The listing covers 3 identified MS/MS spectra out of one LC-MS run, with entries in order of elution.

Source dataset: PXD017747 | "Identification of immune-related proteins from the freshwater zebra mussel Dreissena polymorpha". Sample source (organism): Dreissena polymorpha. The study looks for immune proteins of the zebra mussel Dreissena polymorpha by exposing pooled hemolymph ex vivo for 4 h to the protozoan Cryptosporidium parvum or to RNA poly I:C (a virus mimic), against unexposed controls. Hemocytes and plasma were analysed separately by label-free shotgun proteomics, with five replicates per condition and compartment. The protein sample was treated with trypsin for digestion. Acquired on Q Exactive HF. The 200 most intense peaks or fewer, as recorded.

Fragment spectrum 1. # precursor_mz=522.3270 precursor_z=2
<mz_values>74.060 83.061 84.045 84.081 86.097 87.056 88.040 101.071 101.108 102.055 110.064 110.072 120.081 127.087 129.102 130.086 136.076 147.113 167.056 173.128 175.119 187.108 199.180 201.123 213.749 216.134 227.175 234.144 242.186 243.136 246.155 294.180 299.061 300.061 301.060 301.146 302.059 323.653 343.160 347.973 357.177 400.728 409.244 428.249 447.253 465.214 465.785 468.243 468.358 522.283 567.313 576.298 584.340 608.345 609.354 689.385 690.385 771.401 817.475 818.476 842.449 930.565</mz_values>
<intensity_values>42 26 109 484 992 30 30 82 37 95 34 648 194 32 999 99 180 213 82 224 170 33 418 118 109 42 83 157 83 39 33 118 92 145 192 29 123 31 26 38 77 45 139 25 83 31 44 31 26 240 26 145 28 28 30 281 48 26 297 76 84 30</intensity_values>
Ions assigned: 84.05 [imm(E-H2O)], 84.08 [imm(K-NH3)], 86.10 [imm(L/I)], 87.06 [imm(N)], 101.11 [imm(K)], 102.06 [imm(E)], 129.10 [y1-H2O+], 130.09 [y1-NH3+], 147.11 [y1+], 199.18 [a2+], 216.13 [y2-H2O+], 227.18 [b2+], 234.14 [y2+], 343.16 [internal-ENV], 357.18 [internal-LEN], 400.73 [y7-NH3++], 409.24 [y7++], 447.25 [y4+], 465.79 [y8++], 468.36 [b4+], 576.30 [y5+], 689.39 [y6+], 690.39 [y6+ iso1], 817.48 [y7+], 818.48 [y7+ iso1], 930.57 [y8+]
Shortlist:
- LLKLENVSK (prob. 99%)

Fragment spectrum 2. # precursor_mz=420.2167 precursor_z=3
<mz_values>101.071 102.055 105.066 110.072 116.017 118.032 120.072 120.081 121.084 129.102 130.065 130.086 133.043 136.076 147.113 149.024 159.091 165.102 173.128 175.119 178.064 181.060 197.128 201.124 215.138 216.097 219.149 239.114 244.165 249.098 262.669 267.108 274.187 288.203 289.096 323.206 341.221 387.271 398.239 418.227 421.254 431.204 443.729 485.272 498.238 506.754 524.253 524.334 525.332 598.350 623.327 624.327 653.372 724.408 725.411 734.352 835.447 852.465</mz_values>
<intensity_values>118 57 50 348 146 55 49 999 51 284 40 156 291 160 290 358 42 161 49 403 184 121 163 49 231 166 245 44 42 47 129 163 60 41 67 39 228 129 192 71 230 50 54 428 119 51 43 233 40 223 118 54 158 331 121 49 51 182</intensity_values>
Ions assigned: 101.07 [imm(Q)], 102.06 [imm(E)], 110.07 [imm(H)], 120.08 [imm(F)], 121.08 [imm(F) iso1], 133.04 [imm(C(cam))], 175.12 [y1+], 219.15 [a2+], 239.11 [internal-EH-CO], 249.10 [internal-EH-H2O], 262.67 [y4++], 267.11 [internal-EH], 274.19 [y2+], 289.10 [internal-C(cam)Q], 387.27 [y3+], 418.23 [y7-NH3++], 498.24 [y8-NH3++], 506.75 [y8++], 524.33 [y4+], 525.33 [y4+ iso1], 653.37 [y5+], 724.41 [y6+], 725.41 [y6+ iso1], 835.45 [y7-NH3+], 852.47 [y7+]
Shortlist:
- VFC(cam)QAEHLVR (prob. 99%)

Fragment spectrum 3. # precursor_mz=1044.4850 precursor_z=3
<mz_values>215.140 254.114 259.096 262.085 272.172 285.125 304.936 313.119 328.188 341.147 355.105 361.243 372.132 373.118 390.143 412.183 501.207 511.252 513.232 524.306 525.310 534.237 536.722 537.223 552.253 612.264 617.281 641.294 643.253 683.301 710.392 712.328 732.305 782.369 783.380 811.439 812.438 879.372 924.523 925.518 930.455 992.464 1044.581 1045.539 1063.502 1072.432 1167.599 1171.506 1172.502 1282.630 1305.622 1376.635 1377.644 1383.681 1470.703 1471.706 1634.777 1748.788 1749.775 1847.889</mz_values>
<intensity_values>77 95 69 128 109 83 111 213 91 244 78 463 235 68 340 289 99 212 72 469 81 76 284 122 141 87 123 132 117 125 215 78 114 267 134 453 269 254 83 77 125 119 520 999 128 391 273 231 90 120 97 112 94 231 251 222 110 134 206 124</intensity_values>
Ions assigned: 215.14 [internal-IT], 262.09 [b2+], 328.19 [internal-IVD], 341.15 [internal-PNE], 361.24 [y3+], 372.13 [b3-H2O+], 373.12 [b3-NH3+], 390.14 [b3+], 412.18 [internal-PNEA], 511.25 [internal-PNEAV], 524.31 [y4+], 525.31 [y4+ iso1], 612.26 [internal-PSSPNE], 643.25 [b6-H2O+], 710.39 [y5+], 811.44 [y6+], 812.44 [y6+ iso1], 924.52 [y7+], 1072.43 [b10+], 1167.60 [y9+], 1171.51 [b11+], 1172.50 [b11+ iso1], 1282.63 [y10+], 1383.68 [b13+], 1470.70 [y12+], 1471.71 [y12+ iso1], 1748.79 [b16+], 1847.89 [y15+]
Shortlist:
- C(cam)TQPSSPNEAVIVDYSTDNEITWYTLK (prob. 99%)